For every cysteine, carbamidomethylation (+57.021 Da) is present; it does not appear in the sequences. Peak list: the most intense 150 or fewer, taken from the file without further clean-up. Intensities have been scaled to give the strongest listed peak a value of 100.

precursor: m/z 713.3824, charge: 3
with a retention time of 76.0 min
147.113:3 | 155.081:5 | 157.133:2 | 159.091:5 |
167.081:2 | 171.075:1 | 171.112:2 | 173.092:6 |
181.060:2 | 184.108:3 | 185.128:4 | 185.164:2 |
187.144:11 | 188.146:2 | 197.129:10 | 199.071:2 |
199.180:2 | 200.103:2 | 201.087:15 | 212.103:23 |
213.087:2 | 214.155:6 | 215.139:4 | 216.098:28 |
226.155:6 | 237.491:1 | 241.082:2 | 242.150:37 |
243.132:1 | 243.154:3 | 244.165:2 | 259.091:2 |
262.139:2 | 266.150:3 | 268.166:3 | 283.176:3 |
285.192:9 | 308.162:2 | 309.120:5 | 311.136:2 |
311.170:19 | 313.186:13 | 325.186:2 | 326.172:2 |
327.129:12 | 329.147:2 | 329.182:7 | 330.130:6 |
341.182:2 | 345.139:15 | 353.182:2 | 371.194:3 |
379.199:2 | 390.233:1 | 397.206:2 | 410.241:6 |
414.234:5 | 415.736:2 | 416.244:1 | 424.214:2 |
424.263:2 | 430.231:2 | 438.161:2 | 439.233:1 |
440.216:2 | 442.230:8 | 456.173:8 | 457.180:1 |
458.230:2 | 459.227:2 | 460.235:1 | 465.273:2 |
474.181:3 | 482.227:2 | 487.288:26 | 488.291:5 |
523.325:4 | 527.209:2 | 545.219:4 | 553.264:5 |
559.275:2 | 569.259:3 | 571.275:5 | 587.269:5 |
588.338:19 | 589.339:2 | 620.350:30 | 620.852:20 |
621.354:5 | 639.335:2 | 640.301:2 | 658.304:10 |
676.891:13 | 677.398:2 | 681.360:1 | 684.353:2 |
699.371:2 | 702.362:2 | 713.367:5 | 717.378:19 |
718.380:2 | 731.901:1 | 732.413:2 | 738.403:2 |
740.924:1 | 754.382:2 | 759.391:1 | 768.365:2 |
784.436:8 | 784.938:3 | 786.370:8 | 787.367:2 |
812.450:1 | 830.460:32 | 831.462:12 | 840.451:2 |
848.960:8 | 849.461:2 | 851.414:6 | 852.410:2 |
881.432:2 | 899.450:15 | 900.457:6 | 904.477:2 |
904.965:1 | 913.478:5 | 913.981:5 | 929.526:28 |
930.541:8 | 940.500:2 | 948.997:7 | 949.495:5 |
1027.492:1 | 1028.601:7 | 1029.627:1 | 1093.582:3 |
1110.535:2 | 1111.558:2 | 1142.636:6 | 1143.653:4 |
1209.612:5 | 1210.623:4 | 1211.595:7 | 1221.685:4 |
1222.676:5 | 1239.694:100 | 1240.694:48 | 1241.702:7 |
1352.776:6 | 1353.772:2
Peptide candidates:
1) AGLAEESQIPNVVLETPKDK - very strong
Chemical formula: C93H156N24O33
Precursor mass error: -0.6 ppm
Intensity explained: 82%
Bond coverage: 17 of 19
Protein match: Arginine--tRNA ligase (argS, P46906)
Order not shown by the fragments: A1-L3
What each peak is: 1239.694 y11, 1240.694 y11 iso1, 242.150 b3, 830.460 y7, 620.350 y11^2+, 216.098 int SQ, 929.526 y8, 487.288 y4, 212.103 int PN, 620.852 y11^2+ iso1, 588.338 y5, 717.378 y6, 311.170 int PNV, 345.139 int ESQ, 899.450 b9, 201.087 int AE, 676.891 y12^2+, 313.186 b4, 327.129 int ESQ-18, 831.462 y7 iso1, 658.304 b7, 285.192 a4, 784.436 y14^2+, 442.230 b5, 848.960 y15^2+, 786.370 b8, 1241.702 y11 iso2, 329.182 int SQI, 1028.601 y9, 948.997 y17^2+, 226.155 int PK, 214.155 a3, 330.130 int AEE, 1352.776 y12, 410.241 int PNVV, 900.457 b9 iso1, 173.092 int AE-28, 1142.636 y10, 949.495 y17^2+ iso1, 913.478 y16^2+, 414.234 a5, 1222.676 y11-17, 488.291 y4 iso1, 913.981 y16^2+ iso1, 571.275 b6, 553.264 b6-18, 621.354 y11^2+ iso2, 1209.612 b12, 523.325 int PNVVL, 1221.685 y11-18, 1210.623 b12 iso1, 185.128 int LA, 215.139 int LE-28, 147.113 y1, 184.108 int PN-28, 474.181 int EESQ, 784.938 y14^2+ iso1, 371.194 int GLAE, 243.154 b3 iso1, 589.339 y5 iso1, 881.432 b9-18, 262.139 y2, 259.091 int EE, 699.371 y6-18, 341.182 int PKD, 465.273 y8^2+, 718.380 y6 iso1, 171.112 int GL, 849.461 y15^2+ iso1, 424.214 b5-18, 415.736 y7^2+, 677.398 y12^2+ iso1, 1353.772 y12 iso1, 157.133 int LA-28, 940.500 y17-17^2+, 241.082 int EE-18, 840.451 y15-17^2+, 732.413 y13-17^2+, 325.186 int IPN, 640.301 b7-18, 787.367 b8 iso1, 1110.535 b11, 904.477 y16-18^2+, 740.924 y13^2+, 390.233 y3, 243.132 int LE, 904.965 y16-17^2+, 812.450 y7-18

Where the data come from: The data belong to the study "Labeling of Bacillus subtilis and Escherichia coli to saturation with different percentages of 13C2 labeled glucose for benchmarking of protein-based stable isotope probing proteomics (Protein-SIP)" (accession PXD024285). The study's record names Escherichia coli and Bacillus subtilis subsp. subtilis 6051-HGW. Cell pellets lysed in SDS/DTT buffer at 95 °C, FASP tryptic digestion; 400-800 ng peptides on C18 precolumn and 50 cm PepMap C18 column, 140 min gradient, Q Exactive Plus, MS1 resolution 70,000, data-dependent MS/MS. The digest was prepared with trypsin. Data were collected with HCD fragmentation on Q Exactive Plus.